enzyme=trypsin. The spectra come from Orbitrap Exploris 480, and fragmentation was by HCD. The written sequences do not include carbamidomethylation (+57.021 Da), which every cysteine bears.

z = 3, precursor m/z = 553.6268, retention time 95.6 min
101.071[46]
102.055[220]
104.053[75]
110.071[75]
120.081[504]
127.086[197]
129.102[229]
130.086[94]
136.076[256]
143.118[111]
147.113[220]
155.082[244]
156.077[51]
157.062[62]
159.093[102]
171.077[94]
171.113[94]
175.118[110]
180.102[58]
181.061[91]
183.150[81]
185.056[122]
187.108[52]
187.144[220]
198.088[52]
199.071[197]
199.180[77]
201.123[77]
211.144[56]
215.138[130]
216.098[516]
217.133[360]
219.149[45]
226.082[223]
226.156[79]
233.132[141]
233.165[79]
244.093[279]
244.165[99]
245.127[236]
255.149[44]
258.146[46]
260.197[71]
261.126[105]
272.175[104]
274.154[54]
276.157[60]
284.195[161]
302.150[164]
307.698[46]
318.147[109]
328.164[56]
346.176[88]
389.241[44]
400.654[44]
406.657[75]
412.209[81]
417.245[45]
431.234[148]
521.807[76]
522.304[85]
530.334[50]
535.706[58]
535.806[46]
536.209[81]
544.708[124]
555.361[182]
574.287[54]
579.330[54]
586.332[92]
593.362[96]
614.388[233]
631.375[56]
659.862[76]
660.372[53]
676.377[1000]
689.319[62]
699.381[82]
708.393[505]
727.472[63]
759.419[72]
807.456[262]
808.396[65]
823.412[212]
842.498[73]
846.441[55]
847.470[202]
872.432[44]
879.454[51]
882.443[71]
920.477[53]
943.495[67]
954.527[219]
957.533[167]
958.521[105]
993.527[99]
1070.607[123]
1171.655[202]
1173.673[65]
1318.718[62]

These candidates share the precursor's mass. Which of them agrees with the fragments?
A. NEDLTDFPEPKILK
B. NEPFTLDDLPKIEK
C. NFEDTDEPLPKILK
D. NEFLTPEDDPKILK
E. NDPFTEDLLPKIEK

B
Count of matched b and y ions: 6 for A, 16 for B, 4 for C, 6 for D and 6 for E.

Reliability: 0.99
Fragment assignments: 102.06 immonium E, 120.08 immonium F, 129.10 y(1)-H2O, 130.09 y(1)-NH3, 147.11 y(1), 216.10 a(2), 226.08 b(2)-H2O, 244.09 b(2), 258.15 y(2)-H2O, 276.16 y(2), 307.70 y(5)²⁺, 328.16 int(PFT-H2O), 346.18 int(PFT), 389.24 y(3), 535.81 y(9)²⁺, 574.29 int(PFTLD), 586.33 y(10)²⁺, 614.39 y(5), 659.86 y(11)²⁺, 699.38 y(12)-H2O²⁺, 708.39 y(12)²⁺, 727.47 y(6), 842.50 y(7), 957.53 y(8), 1070.61 y(9), 1171.66 y(10), 1318.72 y(11)